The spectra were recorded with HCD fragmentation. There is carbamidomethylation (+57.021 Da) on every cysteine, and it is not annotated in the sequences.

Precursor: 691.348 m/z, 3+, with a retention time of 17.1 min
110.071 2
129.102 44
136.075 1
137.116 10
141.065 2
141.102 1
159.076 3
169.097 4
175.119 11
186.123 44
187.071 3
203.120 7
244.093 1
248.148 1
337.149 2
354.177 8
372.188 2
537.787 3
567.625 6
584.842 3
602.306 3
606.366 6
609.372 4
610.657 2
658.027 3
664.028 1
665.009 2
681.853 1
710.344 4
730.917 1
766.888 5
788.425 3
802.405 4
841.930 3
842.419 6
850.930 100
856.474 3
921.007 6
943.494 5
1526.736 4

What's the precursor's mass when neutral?
2071.022 Da, obtained as 3 × (m/z − 1.00728).

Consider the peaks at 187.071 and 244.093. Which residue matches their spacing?
Gap: 57.022 | Match: glycine (G) | Residue mass: 57.021

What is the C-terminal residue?
The residue is arginine (R).

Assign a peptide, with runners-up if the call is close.
GEGKPALSEEERQEQTKR
Est. probability: 99%

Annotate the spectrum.
int. PA-CO: 141.102
a2: 159.076
int. PA: 169.097
y1: 175.119
int. GK: 186.123
b2: 187.071
b3: 244.093
b4-H2O: 354.177
b4: 372.188
y8^2+: 537.787
y9^2+: 602.306
y11^2+: 710.344
y12^2+: 766.888
y13^2+: 802.405
y14-H2O^2+: 841.930
y14-NH3^2+: 842.419
y14^2+: 850.930
y16^2+: 943.494

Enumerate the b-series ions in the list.
b2, b3 and b4.

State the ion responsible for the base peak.
For m/z 850.930, the assignment is y14^2+: the last 14 residues (PALSEEERQEQTKR), charge 2+.

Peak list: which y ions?
y1, y8, y9, y11, y12, y13, y14 and y16.

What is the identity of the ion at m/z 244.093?
The ion observed at m/z 244.093 is b3. It represents the first 3 residues (GEG), charge 1+.